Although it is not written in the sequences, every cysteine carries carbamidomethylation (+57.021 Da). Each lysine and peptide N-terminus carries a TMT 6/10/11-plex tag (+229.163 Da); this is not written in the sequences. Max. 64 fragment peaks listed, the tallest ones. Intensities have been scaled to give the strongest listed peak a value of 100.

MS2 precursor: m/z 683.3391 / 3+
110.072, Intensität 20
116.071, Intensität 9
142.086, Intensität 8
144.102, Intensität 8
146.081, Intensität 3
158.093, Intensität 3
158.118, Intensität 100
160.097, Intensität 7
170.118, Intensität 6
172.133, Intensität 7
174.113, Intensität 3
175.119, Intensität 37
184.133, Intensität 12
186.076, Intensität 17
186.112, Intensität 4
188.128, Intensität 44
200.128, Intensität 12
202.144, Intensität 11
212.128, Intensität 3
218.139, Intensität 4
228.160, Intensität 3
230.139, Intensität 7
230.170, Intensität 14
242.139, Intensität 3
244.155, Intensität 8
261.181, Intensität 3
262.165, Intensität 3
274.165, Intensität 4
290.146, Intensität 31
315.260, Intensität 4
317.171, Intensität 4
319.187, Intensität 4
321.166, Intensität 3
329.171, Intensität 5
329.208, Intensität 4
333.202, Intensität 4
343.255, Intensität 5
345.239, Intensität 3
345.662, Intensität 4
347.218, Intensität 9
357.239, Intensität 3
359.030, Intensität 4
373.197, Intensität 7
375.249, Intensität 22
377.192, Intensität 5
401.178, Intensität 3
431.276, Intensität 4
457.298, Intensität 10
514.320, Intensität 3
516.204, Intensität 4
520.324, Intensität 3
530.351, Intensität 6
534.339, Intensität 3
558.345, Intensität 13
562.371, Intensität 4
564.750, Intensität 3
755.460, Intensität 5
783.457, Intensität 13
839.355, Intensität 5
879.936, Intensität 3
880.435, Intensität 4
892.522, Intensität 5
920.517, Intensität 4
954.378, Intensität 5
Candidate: LNTPQHPPEDREDDR
Confidence: 99%
Theoretical neutral mass: 2046.9922 Da | Share of listed intensity explained: 33% | Bonds covered: 8 of 14 | From protein: Junctophilin-1 (Jph1, Q9ET80) | Residues: 556-570 | Protein's organism: Mus musculus | Precursor neutral mass: 2046.995 Da
Annotated peaks:
110.072,imm. H
158.093,y1-NH3+
175.119,y1+
230.170,intact tag
290.146,y2+
315.260,a1+
343.255,b1+
345.662,y5++
401.178,EDR internal
457.298,b2+
516.204,y4-H2O+
530.351,a3+
558.345,b3+
564.750,y9++
755.460,a5+
783.457,b5+
879.936,b13++
880.435,b13++ M+1
892.522,a6+
920.517,b6+

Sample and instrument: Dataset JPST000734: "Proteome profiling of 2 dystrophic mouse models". The sample was taken from Mus musculus. Enzyme used for proteolysis: trypsin. Data were collected with HCD fragmentation on Q Exactive.